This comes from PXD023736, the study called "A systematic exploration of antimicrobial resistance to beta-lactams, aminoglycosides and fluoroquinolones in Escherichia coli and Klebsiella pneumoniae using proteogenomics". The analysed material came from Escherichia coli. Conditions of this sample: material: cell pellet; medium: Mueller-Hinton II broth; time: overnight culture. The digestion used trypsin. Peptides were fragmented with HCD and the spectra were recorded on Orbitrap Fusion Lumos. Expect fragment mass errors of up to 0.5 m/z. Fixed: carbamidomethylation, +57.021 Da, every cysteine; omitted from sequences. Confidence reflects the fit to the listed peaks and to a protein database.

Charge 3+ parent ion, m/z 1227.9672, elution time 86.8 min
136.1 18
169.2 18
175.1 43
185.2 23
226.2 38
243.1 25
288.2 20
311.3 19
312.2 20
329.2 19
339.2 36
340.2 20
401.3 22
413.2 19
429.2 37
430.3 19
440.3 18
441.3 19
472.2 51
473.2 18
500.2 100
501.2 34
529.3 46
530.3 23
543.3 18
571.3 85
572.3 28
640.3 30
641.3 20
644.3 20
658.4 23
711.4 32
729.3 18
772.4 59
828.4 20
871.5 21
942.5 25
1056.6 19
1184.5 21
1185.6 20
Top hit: (pyro)-QYGPAASAVILPQLTSQNVTFDNVQNAVGADLQIR
Confidence: very likely, 90%
Mods: cyclisation to pyroglutamate on the N-terminus; Formula: C162H257N45O53; Error: -0.0 ppm; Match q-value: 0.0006; Protein: Formate-dependent phosphoribosylglycinamide formyltransferase (purT, Q8XCJ9); Order not fixed by the main ion series: Q1-P4, I10-V24, G29-A30, L32-Q33
Identified fragments:
ion	m/z
Imm-Y	136.1
y1	175.1
y2	288.2
b4	429.2
a5 or y9(2+)	472.2
b5	500.2
b5 13C	501.2
y4	529.3
b6	571.3
b6 13C	572.3
b13(2+) or b7-18	640.3
y5	644.3
b7	658.4
b8-18	711.4
b8	729.3
y7	772.4
b9	828.4
y8	871.5
y9	942.5
y10	1056.6
y11	1184.5